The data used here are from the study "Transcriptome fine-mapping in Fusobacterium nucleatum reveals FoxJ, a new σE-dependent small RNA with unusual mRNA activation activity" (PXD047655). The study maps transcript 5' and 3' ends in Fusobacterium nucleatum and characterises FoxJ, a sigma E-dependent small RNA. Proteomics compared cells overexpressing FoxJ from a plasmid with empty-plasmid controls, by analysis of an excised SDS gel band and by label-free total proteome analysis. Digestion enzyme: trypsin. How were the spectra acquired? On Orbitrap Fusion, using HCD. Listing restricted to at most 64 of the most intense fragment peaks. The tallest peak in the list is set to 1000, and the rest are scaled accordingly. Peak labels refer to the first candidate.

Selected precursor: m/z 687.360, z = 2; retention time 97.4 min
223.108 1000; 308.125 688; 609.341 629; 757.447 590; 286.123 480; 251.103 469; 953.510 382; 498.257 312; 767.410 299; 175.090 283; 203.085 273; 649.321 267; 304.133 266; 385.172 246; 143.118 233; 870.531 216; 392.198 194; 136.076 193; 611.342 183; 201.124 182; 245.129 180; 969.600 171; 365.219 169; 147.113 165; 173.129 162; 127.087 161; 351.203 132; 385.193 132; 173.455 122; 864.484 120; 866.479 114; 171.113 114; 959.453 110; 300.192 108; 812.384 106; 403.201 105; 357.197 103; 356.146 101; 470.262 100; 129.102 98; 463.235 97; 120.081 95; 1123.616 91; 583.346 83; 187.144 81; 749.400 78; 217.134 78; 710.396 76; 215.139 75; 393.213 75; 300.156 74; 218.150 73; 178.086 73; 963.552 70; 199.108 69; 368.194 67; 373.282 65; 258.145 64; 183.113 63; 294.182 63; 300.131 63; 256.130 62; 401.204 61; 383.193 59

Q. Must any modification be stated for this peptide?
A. No, there is none to report.

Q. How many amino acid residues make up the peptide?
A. The peptide is 13 residues long.

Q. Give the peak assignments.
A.
223.11  a2
308.13  b3
609.34  y5
251.10  b2
953.51  y9
767.41  y7
143.12  int. GI-CO
392.20  int. PFF
136.08  imm(Y)
201.12  y2-NH3
245.13  int. PF
365.22  y3
147.11  y1
866.48  y8
171.11  int. GI
300.19  int. ISV
403.20  b4-H2O
129.10  y1-H2O
463.24  int. PFFA
120.08  imm(F)
1123.62  y11
749.40  y7-H2O
217.13  int. PF-CO
218.15  y2
199.11  int. TP
258.15  int. GIS
256.13  int. GTP

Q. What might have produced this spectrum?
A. SYGISVGTPFFAK (0.99)
Probable second peptide in the scan: AMTVVLPTGEIIK, charge 2, m/z 686.40; its peaks: b2 203.09, b3 304.13, y3 373.28, y7 757.45, y8 870.53, y9 969.60